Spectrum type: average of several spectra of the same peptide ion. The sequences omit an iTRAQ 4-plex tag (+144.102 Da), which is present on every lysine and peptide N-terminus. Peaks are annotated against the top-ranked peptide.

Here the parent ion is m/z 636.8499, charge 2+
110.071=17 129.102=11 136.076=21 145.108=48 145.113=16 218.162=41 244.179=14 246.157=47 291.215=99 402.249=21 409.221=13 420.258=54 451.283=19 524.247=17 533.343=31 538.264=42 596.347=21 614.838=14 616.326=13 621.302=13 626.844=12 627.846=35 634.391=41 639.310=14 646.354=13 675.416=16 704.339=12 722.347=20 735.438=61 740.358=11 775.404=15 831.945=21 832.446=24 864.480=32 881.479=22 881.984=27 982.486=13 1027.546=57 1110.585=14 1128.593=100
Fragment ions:
y(1)	291.215
y(5)	735.438
y(7)	1027.546
y(2)	420.258
cleaved tag	145.108
b(1)	246.157
b(3)	538.264
a(1)	218.162
y(4)	634.391
p-H2O^2	627.846
y(6)	864.480
y(3)	533.343
imm(Y)	136.076
y(2)-H2O	402.249
b(5)-H2O	722.347
b(4)	639.310
b(4)-H2O	621.302
b(2)	409.221
b(7)	982.486
b(5)	740.358
Best candidate: TYETTLEK [0.99]
Modifications: only the fixed ones
Explained intensity: 63%
Cleavages seen: 7 of 7

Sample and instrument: organism=Plasmodium falciparum. MS/MS fragmentation: HCD.